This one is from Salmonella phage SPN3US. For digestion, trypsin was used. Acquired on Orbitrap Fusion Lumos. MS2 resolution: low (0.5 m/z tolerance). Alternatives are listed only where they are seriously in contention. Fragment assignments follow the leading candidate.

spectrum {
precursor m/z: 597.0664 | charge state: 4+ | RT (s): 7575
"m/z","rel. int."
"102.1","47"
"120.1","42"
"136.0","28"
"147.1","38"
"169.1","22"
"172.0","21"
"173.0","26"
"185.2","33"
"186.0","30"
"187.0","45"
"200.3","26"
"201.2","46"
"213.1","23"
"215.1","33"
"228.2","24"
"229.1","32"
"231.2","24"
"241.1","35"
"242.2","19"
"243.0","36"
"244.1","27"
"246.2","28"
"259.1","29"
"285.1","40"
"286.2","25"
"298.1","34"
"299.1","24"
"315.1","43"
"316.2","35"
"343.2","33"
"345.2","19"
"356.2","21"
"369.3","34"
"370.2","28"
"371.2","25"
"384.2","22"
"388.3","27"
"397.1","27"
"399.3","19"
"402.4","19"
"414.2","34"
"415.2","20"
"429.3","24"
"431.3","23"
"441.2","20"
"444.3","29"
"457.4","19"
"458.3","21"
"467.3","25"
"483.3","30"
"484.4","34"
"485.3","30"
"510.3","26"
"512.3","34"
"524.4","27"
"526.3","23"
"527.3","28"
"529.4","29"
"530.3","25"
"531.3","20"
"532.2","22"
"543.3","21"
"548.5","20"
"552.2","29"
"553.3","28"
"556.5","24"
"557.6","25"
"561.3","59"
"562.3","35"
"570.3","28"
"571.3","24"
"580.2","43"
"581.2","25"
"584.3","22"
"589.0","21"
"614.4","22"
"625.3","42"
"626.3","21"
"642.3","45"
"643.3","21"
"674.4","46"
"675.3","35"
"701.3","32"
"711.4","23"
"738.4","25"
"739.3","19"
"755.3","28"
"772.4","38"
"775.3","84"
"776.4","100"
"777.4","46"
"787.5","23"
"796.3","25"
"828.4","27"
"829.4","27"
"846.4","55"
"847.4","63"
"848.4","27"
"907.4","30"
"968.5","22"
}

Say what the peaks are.
y1 +K 147.1; y2 +V 246.2; y3 +V 345.2; y5 +TD 561.3; y6 +L 674.4; y7 +T 775.3; y8 +A 846.4; b3 +ANE 315.1; b4 +V 414.2; b6 +DL 642.3; b7 +L 755.3; y5-H2O 543.3; y8-H2O 828.4; b4-NH3 397.1; b7-NH3 738.4; b16-H2O++ 847.4; b6 iso1 643.3

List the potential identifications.
ANEVDLLEEELGNLATLTDVVK 0.99

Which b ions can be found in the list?
b3, b4, b6 and b7.

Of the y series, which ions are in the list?
y1, y2, y3, y5, y6, y7 and y8.

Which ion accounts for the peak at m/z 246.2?
You are looking at y2 at m/z 246.2, which corresponds to the last 2 residues (VK), charge 1+.